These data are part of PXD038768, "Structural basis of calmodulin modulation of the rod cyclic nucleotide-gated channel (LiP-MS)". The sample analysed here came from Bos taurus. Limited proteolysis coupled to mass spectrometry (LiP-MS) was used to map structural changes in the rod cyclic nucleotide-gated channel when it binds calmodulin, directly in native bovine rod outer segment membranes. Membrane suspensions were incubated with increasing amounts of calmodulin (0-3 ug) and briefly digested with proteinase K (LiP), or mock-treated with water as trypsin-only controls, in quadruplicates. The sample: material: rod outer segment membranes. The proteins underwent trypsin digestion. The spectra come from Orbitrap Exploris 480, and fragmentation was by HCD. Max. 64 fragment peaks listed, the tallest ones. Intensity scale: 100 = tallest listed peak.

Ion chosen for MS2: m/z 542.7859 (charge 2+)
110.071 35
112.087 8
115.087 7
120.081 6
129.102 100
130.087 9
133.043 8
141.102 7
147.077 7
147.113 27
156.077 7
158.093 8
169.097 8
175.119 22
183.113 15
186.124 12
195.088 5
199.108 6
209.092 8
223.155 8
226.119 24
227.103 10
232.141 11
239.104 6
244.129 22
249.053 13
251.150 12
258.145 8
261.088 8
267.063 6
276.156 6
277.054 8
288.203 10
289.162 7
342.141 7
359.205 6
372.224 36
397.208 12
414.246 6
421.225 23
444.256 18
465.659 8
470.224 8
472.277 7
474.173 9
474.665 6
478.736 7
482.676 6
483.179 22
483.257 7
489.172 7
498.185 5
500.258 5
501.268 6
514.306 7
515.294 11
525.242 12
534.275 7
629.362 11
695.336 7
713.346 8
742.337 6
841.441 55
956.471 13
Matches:
  KDPDKEPQK, 0.99
PTMs: none
Molecular formula: C46H77N13O17
Calculated mass: 1083.5560 Da
Precursor mass error: +1.1 ppm
Share of listed intensity explained: 48%
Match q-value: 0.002
Protein: Microtubule associated protein 7 (MAP7, A0AAF6DLK6)
Location: 415-423
Measured neutral mass: 1083.557 Da
Annotated peaks:
129.102,y1-H2O
130.087,y1-NH3
147.113,y1
226.119,b2-H2O
227.103,b2-NH3
244.129,b2
258.145,y2-NH3
372.224,y3
421.225,y7++
470.224,y8-NH3++
478.736,y8++
483.257,y4-H2O
501.268,y4
534.275,precursor-NH3++
629.362,y5
695.336,b6-H2O
713.346,b6
841.441,y7
956.471,y8